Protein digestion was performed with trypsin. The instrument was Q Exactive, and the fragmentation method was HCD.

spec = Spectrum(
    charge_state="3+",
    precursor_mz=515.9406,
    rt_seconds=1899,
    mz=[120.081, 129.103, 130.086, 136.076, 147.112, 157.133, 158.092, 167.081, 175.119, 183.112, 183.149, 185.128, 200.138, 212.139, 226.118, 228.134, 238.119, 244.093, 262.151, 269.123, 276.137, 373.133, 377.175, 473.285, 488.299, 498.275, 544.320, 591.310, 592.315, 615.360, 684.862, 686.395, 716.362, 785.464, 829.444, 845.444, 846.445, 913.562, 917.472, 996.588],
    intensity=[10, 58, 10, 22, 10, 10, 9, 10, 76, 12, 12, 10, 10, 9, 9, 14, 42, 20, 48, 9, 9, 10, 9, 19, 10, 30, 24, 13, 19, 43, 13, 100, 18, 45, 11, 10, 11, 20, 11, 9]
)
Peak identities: 175.119: y1, 473.285: y4, 544.320: y5, 615.360: y6, 686.395: y7, 785.464: y8, 913.562: y9, 228.134: b2, 158.092: y1-NH3, 200.138: a2, 157.133: int AL-CO, 185.128: int AL, 244.093: int NE, 276.137: int M[+15.9949]K, 373.133: int NEE
Putative peptide: INEEM[+15.9949]KVAAANALR (confident, 99%)
Elemental formula: C64H112N20O22S
Theoretical neutral mass: 1544.7981 Da
Intensity explained: 50%
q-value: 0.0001